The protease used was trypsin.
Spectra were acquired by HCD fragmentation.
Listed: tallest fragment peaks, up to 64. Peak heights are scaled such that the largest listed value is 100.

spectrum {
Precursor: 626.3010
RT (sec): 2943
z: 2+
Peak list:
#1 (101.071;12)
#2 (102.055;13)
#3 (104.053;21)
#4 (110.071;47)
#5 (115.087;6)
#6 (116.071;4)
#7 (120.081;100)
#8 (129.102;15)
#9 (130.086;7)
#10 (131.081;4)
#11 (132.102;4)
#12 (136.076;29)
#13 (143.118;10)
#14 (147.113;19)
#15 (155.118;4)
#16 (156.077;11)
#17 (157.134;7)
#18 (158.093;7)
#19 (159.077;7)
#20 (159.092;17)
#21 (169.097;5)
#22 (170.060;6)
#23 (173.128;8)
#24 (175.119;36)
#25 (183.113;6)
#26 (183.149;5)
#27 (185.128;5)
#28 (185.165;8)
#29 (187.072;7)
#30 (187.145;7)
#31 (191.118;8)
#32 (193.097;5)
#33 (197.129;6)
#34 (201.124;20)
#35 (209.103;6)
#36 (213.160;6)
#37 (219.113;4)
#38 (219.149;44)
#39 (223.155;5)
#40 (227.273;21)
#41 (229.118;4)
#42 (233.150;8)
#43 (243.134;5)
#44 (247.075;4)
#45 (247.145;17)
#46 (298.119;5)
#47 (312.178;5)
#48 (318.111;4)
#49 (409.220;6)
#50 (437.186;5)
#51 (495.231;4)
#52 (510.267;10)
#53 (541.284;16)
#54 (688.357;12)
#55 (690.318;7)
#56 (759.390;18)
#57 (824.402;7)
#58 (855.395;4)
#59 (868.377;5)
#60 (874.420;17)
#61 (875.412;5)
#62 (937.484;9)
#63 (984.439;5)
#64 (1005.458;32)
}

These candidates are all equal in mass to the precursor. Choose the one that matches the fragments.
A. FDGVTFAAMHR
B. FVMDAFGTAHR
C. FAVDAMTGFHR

Selected: B, FVMDAFGTAHR. How many b and y ions does each candidate match? 2 for A, 8 for B and 3 for C.

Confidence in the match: 0.99
Marked peaks:
ion	m/z
imm(M)	104.053
imm(H)	110.071
imm(F)	120.081
internal GT-CO	131.081
y1-NH3	158.093
internal GT	159.077
y1	175.119
internal DA	187.072
internal AF-CO	191.118
internal AH	209.103
internal AF	219.113
a2	219.149
internal MD	247.075
b2	247.145
y2	312.178
internal MDA	318.111
y5	541.284
y6	688.357
y7	759.390
y8	874.420
y9	1005.458